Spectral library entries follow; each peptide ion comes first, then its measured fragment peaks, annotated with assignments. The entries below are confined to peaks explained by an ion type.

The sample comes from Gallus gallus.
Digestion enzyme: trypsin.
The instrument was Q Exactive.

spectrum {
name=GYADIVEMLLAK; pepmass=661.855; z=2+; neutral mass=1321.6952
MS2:
130.09,50 y1-NH3;
136.08,677 imm(Y);
147.11,90 y1;
193.10,1000 a2;
201.12,125 y2-NH3;
218.15,117 y2;
221.09,532 b2;
292.13,121 b3;
300.16,54 internal ADI;
331.23,130 y3;
342.20,46 internal IVE;
360.16,100 internal VEM;
374.17,68 internal EML;
407.16,142 b4;
444.31,90 y4;
457.23,66 internal DIVE;
473.24,90 internal IVEM;
575.36,98 y5;
704.40,173 y6;
803.47,326 y7;
916.55,94 y8;
1031.58,124 y9;
1102.62,119 y10
}
Conf.: 0.99

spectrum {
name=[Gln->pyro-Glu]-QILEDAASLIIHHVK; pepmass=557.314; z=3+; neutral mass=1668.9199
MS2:
102.06,335 imm(E);
110.07,380 imm(H);
147.11,364 y1;
187.07,564 internal DA;
197.13,1000 a2;
237.14,244 internal HV;
275.13,221 internal HH;
316.11,232 internal EDA;
338.21,231 b3;
358.16,214 internal LED;
383.24,538 y3;
473.80,362 y8(2+);
509.31,320 y9(2+);
520.30,619 y4;
544.83,240 y10(2+);
602.35,611 y11(2+);
633.38,627 y5;
657.86,305 y12-H2O(2+);
666.87,445 y12(2+);
746.47,617 y6;
859.55,298 y7;
946.59,563 y8
}
Conf.: 0.99